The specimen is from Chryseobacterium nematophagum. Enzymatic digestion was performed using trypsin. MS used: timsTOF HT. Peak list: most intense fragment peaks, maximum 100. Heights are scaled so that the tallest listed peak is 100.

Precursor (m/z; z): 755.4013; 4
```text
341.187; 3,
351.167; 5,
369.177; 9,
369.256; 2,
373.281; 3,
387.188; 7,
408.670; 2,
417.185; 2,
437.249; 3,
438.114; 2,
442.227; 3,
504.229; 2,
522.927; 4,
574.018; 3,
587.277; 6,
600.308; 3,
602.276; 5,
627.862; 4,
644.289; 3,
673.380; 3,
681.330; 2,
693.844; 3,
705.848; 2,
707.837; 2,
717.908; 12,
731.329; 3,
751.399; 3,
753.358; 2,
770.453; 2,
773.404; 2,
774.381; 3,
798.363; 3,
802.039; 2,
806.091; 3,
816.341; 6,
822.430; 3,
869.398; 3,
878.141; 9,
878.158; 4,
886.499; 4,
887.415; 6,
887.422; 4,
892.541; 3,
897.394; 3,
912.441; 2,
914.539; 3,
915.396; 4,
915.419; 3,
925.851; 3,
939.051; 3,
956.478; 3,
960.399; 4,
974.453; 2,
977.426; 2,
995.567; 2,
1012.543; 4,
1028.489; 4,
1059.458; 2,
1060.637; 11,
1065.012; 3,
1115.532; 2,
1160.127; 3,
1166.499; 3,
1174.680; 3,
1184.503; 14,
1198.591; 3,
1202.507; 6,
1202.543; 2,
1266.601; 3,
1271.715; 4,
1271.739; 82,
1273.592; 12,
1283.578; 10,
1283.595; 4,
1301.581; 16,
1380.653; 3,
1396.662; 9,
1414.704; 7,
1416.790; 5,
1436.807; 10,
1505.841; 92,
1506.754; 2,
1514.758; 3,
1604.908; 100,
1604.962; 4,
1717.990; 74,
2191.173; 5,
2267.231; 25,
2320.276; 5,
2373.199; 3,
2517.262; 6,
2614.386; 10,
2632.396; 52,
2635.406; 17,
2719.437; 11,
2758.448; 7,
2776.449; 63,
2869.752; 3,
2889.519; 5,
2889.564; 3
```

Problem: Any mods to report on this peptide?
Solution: Yes; deamidation on Q7.

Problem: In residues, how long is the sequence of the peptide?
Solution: The peptide has 28 residues.

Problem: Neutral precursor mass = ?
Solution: Mass (neutral) 3017.576 Da, computed as (m/z − 1.00728) × 4.

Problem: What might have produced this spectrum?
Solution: ELGSPSQ(deam)KSDDGVLVAYPNPAKDYLIIK (confidence 90%)

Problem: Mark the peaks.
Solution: 369.177 [b4-18], 373.281 [y3], 387.188 [b4], 442.227 [int(PSQ(deam)K)], 627.862 [y11-17^2], 644.289 [int(PSQ(deam)KSD)], 707.837 [b14^2], 717.908 [y12^2], 878.141 [y24^3], 892.541 [y7], 1028.489 [b20^2], 1060.637 [y9], 1160.127 [y21^2], 1174.680 [y10], 1184.503 [b12-18], 1202.507 [b12], 1271.739 [y11], 1273.592 [a13], 1283.578 [b13-18], 1301.581 [b13], 1396.662 [b14-18], 1416.790 [y12-18], 1505.841 [y13], 1604.908 [y14], 1717.990 [y15], 2191.173 [y20], 2614.386 [y24-18], 2632.396 [y24], 2719.437 [y25], 2758.448 [y26-18], 2776.449 [y26], 2889.519 [y27]

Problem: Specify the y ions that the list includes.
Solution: y3, y7, y9, y10, y11, y12, y13, y14, y15, y20, y21, y24, y25, y26 and y27.

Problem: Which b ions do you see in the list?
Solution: b4, b12, b13, b14 and b20.

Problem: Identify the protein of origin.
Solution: T9SS C-terminal target domain-containing protein (D1632_06785, A0A3M7LBB1), residues 27 to 54 (not unique: other genes encoding it, 1).